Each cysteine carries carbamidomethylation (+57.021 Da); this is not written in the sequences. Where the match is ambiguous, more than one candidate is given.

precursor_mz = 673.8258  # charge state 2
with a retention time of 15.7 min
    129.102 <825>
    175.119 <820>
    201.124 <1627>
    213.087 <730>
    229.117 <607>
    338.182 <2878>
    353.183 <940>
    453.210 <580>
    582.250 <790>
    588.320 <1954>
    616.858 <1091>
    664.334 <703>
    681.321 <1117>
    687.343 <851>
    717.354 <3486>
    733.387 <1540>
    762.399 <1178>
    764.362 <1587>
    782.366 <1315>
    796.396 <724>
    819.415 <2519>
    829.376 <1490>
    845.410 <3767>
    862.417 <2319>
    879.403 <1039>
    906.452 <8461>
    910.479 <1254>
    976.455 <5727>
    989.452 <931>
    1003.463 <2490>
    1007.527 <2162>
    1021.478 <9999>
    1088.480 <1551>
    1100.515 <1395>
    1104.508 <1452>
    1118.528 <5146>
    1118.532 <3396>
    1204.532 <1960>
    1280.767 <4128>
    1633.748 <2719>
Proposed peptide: DLPDSGSSGAAELK [0.90]
PTMs: none; Chemical formula: C55H91N15O24; Error: +0.7 ppm; Matched intensity: 36%; Cleavages seen: 5 of 13; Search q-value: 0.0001; Residues whose order the peaks leave open: D1-L2, S7-K14
Labelled peaks: 1021.478 is y11, 906.452 is y10, 1118.532 is y12, 819.415 is y9, 1003.463 is y11-H2O, 201.124 is a2, 1100.515 is y12-H2O, 762.399 is y8, 129.102 is y1-H2O, 229.117 is b2

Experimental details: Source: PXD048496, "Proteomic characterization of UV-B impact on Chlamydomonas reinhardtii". Taxon: Chlamydomonas reinhardtii. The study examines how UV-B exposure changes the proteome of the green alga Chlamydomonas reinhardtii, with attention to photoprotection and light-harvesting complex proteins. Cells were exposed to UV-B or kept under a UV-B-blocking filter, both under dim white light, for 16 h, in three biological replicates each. Recorded for this sample: material: cells, membrane-enriched pellet; treatment: control (UV-B blocked); time: 16 h; medium: High Salt Medium. Enzyme: trypsin. Instrument of acquisition: Q Exactive HF.